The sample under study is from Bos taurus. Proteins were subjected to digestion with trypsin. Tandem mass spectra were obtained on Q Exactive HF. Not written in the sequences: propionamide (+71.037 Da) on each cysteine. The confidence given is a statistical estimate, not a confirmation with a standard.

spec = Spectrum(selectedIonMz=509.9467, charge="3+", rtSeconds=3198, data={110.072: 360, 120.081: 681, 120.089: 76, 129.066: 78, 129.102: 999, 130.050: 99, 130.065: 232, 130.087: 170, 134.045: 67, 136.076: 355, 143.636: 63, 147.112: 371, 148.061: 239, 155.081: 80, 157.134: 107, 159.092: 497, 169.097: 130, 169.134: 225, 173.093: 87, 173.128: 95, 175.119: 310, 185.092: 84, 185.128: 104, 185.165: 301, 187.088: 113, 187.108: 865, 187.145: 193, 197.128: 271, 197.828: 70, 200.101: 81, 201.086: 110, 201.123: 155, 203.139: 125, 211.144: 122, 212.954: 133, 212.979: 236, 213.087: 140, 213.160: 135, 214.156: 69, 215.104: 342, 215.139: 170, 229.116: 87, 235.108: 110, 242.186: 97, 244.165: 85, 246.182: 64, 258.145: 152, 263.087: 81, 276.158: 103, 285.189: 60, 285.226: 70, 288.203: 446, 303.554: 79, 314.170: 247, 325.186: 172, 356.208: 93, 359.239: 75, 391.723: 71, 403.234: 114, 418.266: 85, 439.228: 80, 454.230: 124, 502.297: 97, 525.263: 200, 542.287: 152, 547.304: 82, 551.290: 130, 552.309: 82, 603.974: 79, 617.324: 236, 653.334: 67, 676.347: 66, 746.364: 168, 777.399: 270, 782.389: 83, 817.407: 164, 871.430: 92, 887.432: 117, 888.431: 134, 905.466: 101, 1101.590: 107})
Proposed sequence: DVVLPVQTEETAVK - 99%
Mods: none
Mass error: -0.6 ppm
Bond coverage: 10 of 13
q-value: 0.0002
Protein match: Microtubule-associated protein 4 (MAP4, P36225)
Location: 305-318
Species: Bos taurus
Measured neutral mass: 1526.818 Da
Stretches of unproven order: D1-V2, P5-V6, T11-A12
Identified fragments: y1+ = 147.112, y2+ = 246.182, y4+ = 418.266, y5+ = 547.304, y6+ = 676.347, y7+ = 777.399, y8+ = 905.466, y10+ = 1101.590, y10++ = 551.290, b2+ = 215.104, b3+ = 314.170, y1-H2O+ = 129.102, y1-NH3+ = 130.087, y4-NH3++ = 201.123, y8-H2O+ = 887.432, y8-NH3+ = 888.431, y10-H2O++ = 542.287, a2+ = 187.108, internal PVQ = 325.186